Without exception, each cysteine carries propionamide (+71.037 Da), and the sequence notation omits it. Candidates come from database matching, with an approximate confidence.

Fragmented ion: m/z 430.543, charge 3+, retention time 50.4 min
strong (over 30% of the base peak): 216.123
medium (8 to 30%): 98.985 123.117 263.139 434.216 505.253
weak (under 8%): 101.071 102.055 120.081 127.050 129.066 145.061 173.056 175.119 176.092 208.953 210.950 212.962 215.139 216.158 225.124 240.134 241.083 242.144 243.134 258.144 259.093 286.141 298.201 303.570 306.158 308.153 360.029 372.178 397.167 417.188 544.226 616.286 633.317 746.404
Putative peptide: GDLEELQAQMR, 99%
Elemental formula: C52H88N16O20S | Share of listed intensity explained: 31% | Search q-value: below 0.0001 | Organism: Bos taurus | Observed mass: 1288.607 Da | Stretches of unproven order: G1-D2
Annotated peaks: 175.12 [y_1]; 306.16 [y_2]; 434.22 [y_3]; 505.25 [y_4]; 633.32 [y_5]; 746.40 [y_6]; 173.06 [b_2]; 286.14 [b_3]; 544.23 [b_5]; 417.19 [y_3-NH3]; 616.29 [y_5-NH3]; 397.17 [b_4-H2O]; 145.06 [a_2]; 258.14 [a_3]; 372.18 [int LEE]; 101.07 [imm. Q]; 102.06 [imm. E]

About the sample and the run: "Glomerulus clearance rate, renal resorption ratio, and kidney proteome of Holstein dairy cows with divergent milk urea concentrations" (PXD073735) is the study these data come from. Sample from Bos taurus. enzyme=trypsin. Mass spectrometer: Q Exactive HF.